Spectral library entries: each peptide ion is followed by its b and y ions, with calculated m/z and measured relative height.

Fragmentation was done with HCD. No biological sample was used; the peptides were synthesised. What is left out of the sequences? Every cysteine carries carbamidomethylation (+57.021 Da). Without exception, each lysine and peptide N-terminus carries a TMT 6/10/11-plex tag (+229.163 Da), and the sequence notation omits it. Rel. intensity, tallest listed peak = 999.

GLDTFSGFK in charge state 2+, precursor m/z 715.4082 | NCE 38
287.19,270 (b1)
376.28,350 (y1)
400.28,190 (b2)
515.30,999 (b3)
523.34,80 (y2)
580.37,290 (y3)
616.35,240 (b4)
667.40,320 (y4)
763.42,160 (b5)
814.47,160 (y5)
850.45,110 (b6)
907.47,150 (b7)
915.51,390 (y6)
1030.54,130 (y7)
1054.54,100 (b8)
1143.62,30 (y8)

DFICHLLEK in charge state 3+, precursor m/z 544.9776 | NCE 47
345.20,519 (b1)
376.28,430 (y1)
451.72,40 (b5^2+)
492.27,999 (b2)
505.32,400 (y2)
605.35,779 (b3)
618.40,470 (y3)
731.49,130 (y4)
765.38,500 (b4)
868.55,10 (y5)
902.44,20 (b5)

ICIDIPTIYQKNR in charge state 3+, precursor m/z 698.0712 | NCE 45
175.12,200 (y1)
289.16,40 (y2)
343.25,270 (b1)
469.27,20 (y5^2+)
503.28,380 (b2)
616.37,120 (b3)
624.87,90 (y8^2+)
646.42,40 (y3)
681.41,20 (y9^2+)
731.40,999 (b4)
774.48,40 (y4)
844.48,170 (b5)
875.48,10 (y12^2+)
937.54,110 (y5)
941.53,10 (b6)
1042.58,30 (b7)
1050.63,40 (y6)
1151.67,50 (y7)
1248.73,240 (y8)
1361.81,40 (y9)
1476.84,20 (y10)